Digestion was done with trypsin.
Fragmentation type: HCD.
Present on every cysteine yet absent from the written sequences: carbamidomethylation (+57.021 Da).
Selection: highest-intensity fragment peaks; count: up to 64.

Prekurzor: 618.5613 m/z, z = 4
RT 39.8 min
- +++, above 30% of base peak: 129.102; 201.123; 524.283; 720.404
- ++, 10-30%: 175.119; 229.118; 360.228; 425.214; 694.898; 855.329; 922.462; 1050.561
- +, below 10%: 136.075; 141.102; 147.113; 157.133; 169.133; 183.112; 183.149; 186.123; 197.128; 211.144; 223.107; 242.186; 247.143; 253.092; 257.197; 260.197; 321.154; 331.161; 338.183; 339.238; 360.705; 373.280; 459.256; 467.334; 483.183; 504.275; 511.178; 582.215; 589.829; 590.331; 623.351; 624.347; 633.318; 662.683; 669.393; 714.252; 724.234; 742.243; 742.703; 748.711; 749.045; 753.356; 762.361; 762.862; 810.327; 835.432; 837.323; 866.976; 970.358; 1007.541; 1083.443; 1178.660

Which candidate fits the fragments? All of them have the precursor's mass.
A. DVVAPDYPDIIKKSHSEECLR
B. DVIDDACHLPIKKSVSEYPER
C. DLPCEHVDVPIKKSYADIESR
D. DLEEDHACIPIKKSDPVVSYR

D

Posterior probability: 0.99
Annotation: 175.119 -> y1, 338.183 -> y2, 425.214 -> y3, 524.283 -> y4, 623.351 -> y5, 720.404 -> y6, 360.705 -> y6 2+, 835.432 -> y7, 922.462 -> y8, 1050.561 -> y9, 1178.660 -> y10, 589.829 -> y10 2+, 694.898 -> y12 2+, 866.976 -> y15 2+, 229.118 -> b2, 810.327 -> b7, 970.358 -> b8, 1083.443 -> b9, 321.154 -> y2-NH3, 201.123 -> a2, 169.133 -> PV-CO internal, 183.149 -> IP-CO internal, 197.128 -> PV internal, 211.144 -> IP internal, 242.186 -> IK internal, 253.092 -> DH internal, 257.197 -> KK internal, 331.161 -> KSD internal, 339.238 -> PIK internal, 459.256 -> KKSD internal, 467.334 -> PIKK internal, 511.178 -> EEDH internal, 669.393 -> PIKKSD internal, 136.075 -> immonium Y, 590.331 -> y10 2+ isotope